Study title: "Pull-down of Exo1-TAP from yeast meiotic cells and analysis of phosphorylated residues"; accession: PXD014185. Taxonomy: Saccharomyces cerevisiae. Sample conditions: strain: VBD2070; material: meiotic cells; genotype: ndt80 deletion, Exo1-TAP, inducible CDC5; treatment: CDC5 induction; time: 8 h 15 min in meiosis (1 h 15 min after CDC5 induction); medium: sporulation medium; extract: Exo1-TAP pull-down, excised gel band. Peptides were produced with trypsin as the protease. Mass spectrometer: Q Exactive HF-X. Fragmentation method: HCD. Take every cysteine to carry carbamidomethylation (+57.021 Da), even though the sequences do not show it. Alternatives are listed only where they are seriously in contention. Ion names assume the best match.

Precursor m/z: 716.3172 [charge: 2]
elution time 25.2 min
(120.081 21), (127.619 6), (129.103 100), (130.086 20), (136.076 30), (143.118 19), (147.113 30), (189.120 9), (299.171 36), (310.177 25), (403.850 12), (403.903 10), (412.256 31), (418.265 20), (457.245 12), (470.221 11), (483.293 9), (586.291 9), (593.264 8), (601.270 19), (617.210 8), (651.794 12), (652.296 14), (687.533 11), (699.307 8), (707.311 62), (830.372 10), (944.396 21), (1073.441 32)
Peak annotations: [(120.081, "imm F"), (129.103, "y1-H2O"), (130.086, "y1-NH3"), (136.076, "imm Y"), (147.113, "y1"), (310.177, "y2"), (457.245, "y3"), (470.221, "b4-H2O"), (586.291, "y4"), (601.270, "y9²⁺"), (651.794, "y10²⁺"), (652.296, "y10²⁺ iso1"), (699.307, "b6-H2O"), (707.311, "precursor-H2O²⁺"), (830.372, "y6"), (944.396, "y7"), (1073.441, "y8")]
Suggested sequence: ETKENDEEFYK (confident, 99%)
Modifications: none | Error: -0.2 ppm | Bonds covered: 9 of 10 | From protein: 26S proteasome regulatory subunit RPN2 (RPN2, P32565) | Residues: 848-858 | Protein's organism: Saccharomyces cerevisiae | Neutral mass: 1430.620 Da | Order not fixed by the main ion series: D6-E7